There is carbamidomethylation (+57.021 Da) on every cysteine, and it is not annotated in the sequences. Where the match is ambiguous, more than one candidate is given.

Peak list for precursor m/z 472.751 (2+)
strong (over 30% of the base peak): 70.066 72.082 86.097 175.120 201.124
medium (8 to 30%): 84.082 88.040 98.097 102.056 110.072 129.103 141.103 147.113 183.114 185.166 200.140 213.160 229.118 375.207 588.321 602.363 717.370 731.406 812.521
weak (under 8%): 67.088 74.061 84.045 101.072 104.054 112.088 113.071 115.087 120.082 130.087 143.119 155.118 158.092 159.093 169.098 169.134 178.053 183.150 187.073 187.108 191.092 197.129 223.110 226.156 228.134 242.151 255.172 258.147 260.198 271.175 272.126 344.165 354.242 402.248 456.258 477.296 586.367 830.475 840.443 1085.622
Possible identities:
  NIEGWVAR, 80%
  anything else, 20%
Precursor neutral mass: 943.487 Da
What each peak is: 86.097 is imm L/I, 72.082 is imm V, 175.120 is y1, 200.140 is a2, 717.370 is y6, 588.321 is y5, 102.056 is imm E, 112.088 is imm R-NH3, 158.092 is y1-NH3, 228.134 is b2, 84.045 is imm E-H2O, 159.093 is imm W

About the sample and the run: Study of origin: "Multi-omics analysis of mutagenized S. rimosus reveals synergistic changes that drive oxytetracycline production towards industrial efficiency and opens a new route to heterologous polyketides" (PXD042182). Species sampled: Streptomyces rimosus subsp. rimosus. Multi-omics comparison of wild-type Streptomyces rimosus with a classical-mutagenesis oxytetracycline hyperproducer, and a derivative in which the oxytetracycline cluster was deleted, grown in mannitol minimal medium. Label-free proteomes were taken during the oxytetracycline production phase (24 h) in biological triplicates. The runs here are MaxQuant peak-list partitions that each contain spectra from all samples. Sample details: material: cells. The digest was prepared with trypsin. MS used: Q Exactive HF. Fragment m/z values are singly charged equivalents where a charge could be assigned, and as recorded otherwise.